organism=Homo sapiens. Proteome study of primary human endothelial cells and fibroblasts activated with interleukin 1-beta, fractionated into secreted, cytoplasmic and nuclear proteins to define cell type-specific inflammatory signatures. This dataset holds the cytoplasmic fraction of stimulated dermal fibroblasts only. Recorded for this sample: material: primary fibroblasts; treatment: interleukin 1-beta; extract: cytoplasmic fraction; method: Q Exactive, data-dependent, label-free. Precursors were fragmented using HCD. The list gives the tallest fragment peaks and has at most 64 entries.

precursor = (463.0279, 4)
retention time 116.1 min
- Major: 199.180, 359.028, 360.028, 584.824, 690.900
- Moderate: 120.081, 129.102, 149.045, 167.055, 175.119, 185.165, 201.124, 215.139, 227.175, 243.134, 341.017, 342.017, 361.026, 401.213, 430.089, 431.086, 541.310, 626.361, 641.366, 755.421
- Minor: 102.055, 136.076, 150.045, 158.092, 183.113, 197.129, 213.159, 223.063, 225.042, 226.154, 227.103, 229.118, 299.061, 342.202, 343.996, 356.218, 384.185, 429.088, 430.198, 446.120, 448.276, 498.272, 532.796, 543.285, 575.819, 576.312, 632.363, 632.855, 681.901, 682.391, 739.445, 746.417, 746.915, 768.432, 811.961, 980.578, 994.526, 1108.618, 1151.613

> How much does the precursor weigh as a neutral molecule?
1848.082 Da [(m/z − 1.00728) × 4].

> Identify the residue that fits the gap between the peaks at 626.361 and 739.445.
Observed difference: 113.084. Matching residue: leucine or isoleucine (L/I). Residue mass: 113.084.

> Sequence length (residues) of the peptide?
Number of residues: 16.

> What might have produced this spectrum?
1. LLLEVISGERLPKPER (high)

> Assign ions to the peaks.
immonium E = 102.055, y1-NH3 = 158.092, y1 = 175.119, int. IS-H2O = 183.113, int. VI-CO = 185.165, a2 = 199.180, int. IS = 201.124, int. VI = 213.159, int. LE-CO = 215.139, int. PK = 226.154, int. PE = 227.103, b2 = 227.175, int. EV = 229.118, int. LE = 243.134, y8+++ = 342.202, int. LLE = 356.218, y3-NH3 = 384.185, y3 = 401.213, y7++ = 448.276, y9-NH3++ = 532.796, y9++ = 541.310, y10-H2O++ = 575.819, y10-NH3++ = 576.312, y10++ = 584.824, y5 = 626.361, y11-H2O++ = 632.363, y11-NH3++ = 632.855, y11++ = 641.366, y12-H2O++ = 681.901, y12-NH3++ = 682.391, y12++ = 690.900, y6 = 739.445, y13-H2O++ = 746.417, y13-NH3++ = 746.915, y13++ = 755.421, y14++ = 811.961, y10-NH3 = 1151.613

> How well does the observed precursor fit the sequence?
Since the calculated m/z is 463.0281, the error works out to -0.4 ppm.